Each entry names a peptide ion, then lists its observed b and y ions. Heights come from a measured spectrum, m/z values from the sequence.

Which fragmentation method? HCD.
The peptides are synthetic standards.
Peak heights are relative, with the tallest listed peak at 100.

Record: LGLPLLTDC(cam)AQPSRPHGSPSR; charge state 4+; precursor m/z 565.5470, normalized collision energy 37
mass 171.113 h 15 assignment b2
mass 175.119 h 23 assignment y1
mass 490.755 h 5 assignment y9^2+
mass 503.257 h 5 assignment y5
mass 539.281 h 100 assignment y10^2+
mass 603.310 h 24 assignment y11^2+
mass 638.829 h 19 assignment y12^2+
mass 659.330 h 8 assignment y18^3+
mass 718.844 h 32 assignment y13^2+
mass 737.369 h 11 assignment y7
mass 776.358 h 19 assignment y14^2+
mass 826.882 h 36 assignment y15^2+
mass 883.424 h 37 assignment y16^2+
mass 939.966 h 17 assignment y17^2+

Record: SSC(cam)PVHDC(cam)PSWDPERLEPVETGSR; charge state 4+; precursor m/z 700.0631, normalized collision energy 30
mass 175.071 h 6 assignment b2
mass 175.119 h 2 assignment y1
mass 262.151 h 1 assignment y2
mass 319.172 h 2 assignment y3
mass 335.102 h 2 assignment b3
mass 373.196 h 3 assignment y7^2+
mass 420.220 h 8 assignment y4
mass 549.263 h 9 assignment y5
mass 564.216 h 1 assignment b10^2+
mass 572.309 h 4 assignment y10^2+
mass 618.971 h 4 assignment y16^3+
mass 636.831 h 1 assignment y11^2+
mass 648.331 h 1 assignment y6
mass 672.314 h 2 assignment y17^3+
mass 685.357 h 100 assignment y12^2+
mass 742.871 h 20 assignment y13^2+
mass 745.384 h 10 assignment y7
mass 750.330 h 2 assignment b19^3+
mass 756.343 h 19 assignment y19^3+
mass 783.309 h 2 assignment b7
mass 789.366 h 2 assignment y20^3+
mass 793.344 h 2 assignment b20^3+
mass 821.717 h 28 assignment y21^3+
mass 835.910 h 21 assignment y14^2+
mass 874.427 h 1 assignment y8
mass 875.060 h 20 assignment y22^3+
mass 879.426 h 9 assignment y15^2+
mass 904.071 h 1 assignment y23^3+
mass 927.953 h 16 assignment y16^2+
mass 943.340 h 6 assignment b8
mass 987.511 h 1 assignment y9
mass 1007.968 h 9 assignment y17^2+
mass 1026.931 h 5 assignment b17^2+
mass 1065.481 h 9 assignment y18^2+
mass 1127.424 h 3 assignment b10
mass 1134.011 h 5 assignment y19^2+
mass 1183.545 h 1 assignment y20^2+
mass 1428.531 h 1 assignment b12

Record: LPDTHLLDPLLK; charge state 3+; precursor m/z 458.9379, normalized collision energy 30
mass 147.113 h 25 assignment y1
mass 211.144 h 17 assignment b2
mass 260.197 h 15 assignment y2
mass 282.642 h 10 assignment b5^2+
mass 470.334 h 82 assignment y4
mass 501.766 h 12 assignment b9^2+
mass 525.321 h 22 assignment y9^2+
mass 564.278 h 21 assignment b5
mass 582.835 h 26 assignment y10^2+
mass 631.361 h 100 assignment y11^2+
mass 698.445 h 15 assignment y6
mass 811.529 h 21 assignment y7
mass 1002.525 h 16 assignment b9

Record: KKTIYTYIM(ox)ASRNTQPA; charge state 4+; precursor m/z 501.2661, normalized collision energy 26
mass 120.086 h 1 assignment b3^3+
mass 129.102 h 11 assignment b2^2+
mass 187.108 h 100 assignment y2
mass 257.197 h 1 assignment b2
mass 386.879 h 2 assignment b9^3+
mass 439.569 h 1 assignment b11^3+
mass 449.755 h 10 assignment b7^2+
mass 471.329 h 2 assignment b4
mass 506.297 h 15 assignment b8^2+
mass 529.617 h 5 assignment b13^3+
mass 563.299 h 21 assignment b14^3+
mass 579.815 h 10 assignment b9^2+
mass 605.986 h 12 assignment b15^3+
mass 615.334 h 5 assignment b10^2+
mass 634.392 h 3 assignment b5
mass 686.358 h 2 assignment y6
mass 735.440 h 3 assignment b6
mass 736.900 h 3 assignment b12^2+
mass 793.922 h 6 assignment b13^2+
mass 844.445 h 14 assignment b14^2+
mass 898.503 h 8 assignment b7
mass 1011.587 h 2 assignment b8

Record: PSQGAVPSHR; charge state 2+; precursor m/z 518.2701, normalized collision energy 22
mass 175.119 h 8 assignment y1
mass 185.092 h 14 assignment b2
mass 313.151 h 19 assignment b3
mass 370.172 h 6 assignment b4
mass 426.228 h 40 assignment y8^2+
mass 441.209 h 18 assignment b5
mass 469.744 h 32 assignment y9^2+
mass 496.263 h 100 assignment y4
mass 540.278 h 55 assignment b6
mass 595.331 h 19 assignment y5
mass 637.330 h 4 assignment b7
mass 666.368 h 11 assignment y6
mass 723.390 h 40 assignment y7
mass 851.448 h 14 assignment y8
mass 861.421 h 5 assignment b9
mass 938.480 h 9 assignment y9

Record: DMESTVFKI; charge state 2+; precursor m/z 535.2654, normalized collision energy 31
mass 132.102 h 30 assignment y1
mass 247.075 h 66 assignment b2
mass 260.197 h 50 assignment y2
mass 376.117 h 18 assignment b3
mass 407.265 h 35 assignment y3
mass 506.334 h 10 assignment y4
mass 607.381 h 11 assignment y5
mass 694.413 h 55 assignment y6
mass 823.456 h 100 assignment y7